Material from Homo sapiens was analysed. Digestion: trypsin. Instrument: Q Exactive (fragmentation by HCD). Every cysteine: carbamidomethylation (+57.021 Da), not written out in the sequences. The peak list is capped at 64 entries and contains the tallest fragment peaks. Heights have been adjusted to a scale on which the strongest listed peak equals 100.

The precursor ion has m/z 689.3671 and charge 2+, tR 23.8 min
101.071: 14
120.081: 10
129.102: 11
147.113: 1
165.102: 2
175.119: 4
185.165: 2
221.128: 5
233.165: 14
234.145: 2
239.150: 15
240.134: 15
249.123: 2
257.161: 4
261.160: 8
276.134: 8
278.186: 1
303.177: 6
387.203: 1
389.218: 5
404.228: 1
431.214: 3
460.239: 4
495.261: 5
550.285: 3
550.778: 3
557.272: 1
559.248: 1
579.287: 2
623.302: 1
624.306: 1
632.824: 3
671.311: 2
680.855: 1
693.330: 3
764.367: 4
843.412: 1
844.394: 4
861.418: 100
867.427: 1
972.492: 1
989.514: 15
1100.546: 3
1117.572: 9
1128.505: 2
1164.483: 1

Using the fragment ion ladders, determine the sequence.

Precursor record: m/z 689.3671 | charge 2+ | neutral mass 1376.720 Da.

y series read C-terminus first; origin at water plus a proton (19.018):
y1 175.119: +156.101 = R
y2 303.177: +128.058 = Q
y4 579.287: +276.110 = a gap consistent with E + F
y5 693.330: +114.043 = N
y6 764.367: +71.037 = A
y7 861.418: +97.051 = P
y8 989.514: +128.096 = K
y9 1117.572: +128.058 = Q
From the last y ion to the intact peptide (MH+): 260.15 = a gap consistent with F + L/I

We read the b series from the N-terminus, starting from a proton (1.007):
b2 261.160: +260.153 = a gap consistent with F + L/I
b3 389.218: +128.058 = Q

Together the steps give <260.153>QKPAN<276.110>QR, with each open stretch written as its mass.

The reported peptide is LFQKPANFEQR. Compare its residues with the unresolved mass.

Gap 260.153 -> LF (260.152)
Gap 276.110 -> FE (276.111)
Its calculated mass is 1376.720 Da, and the precursor gives 1376.720.

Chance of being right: 0.99
Assignments: {"861.418": "y7", "989.514": "y8", "233.165": "a2", "101.071": "immonium Q", "120.081": "immonium F", "1117.572": "y9", "276.134": "int. FQ", "261.160": "b2", "303.177": "y2", "495.261": "y8²⁺", "389.218": "b3", "764.367": "y6", "844.394": "y7-NH3", "257.161": "int. QK", "175.119": "y1", "550.778": "y9-NH3²⁺", "1100.546": "y9-NH3", "550.285": "y9-H2O²⁺", "632.824": "y10²⁺", "431.214": "y7²⁺", "693.330": "y5", "579.287": "y4", "680.855": "prec-NH3²⁺", "404.228": "int. FQK", "972.492": "y8-NH3", "843.412": "y7-H2O", "624.306": "y10-NH3²⁺", "559.248": "int. PANFE"}